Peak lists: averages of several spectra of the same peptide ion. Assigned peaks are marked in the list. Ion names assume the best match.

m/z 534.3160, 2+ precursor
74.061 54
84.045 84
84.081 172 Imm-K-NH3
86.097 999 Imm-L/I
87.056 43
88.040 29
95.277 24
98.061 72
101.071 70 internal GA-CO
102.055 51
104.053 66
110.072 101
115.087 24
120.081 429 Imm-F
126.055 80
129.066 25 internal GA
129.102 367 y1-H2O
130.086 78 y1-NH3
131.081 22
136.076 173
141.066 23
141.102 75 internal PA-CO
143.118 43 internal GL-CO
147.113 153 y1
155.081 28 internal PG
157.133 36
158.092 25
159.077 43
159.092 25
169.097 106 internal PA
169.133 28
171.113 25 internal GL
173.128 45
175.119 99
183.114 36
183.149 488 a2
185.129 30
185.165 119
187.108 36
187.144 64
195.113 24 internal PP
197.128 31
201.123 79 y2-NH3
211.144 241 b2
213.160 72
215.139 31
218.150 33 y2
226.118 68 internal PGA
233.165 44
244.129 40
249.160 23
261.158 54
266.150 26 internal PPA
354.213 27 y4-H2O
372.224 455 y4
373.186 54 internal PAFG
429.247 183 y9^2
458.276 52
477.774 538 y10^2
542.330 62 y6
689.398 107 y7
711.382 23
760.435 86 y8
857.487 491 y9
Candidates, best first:
1. LPPAFGLPGAK: confident
PTMs: none
Formula: C52H82N12O12
Calculated mass: 1066.6175 Da
Matched intensity: 75%
Stretches of unproven order: G6-L7, P8-G9

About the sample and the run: Organism(s): Escherichia coli. Fragmented using HCD.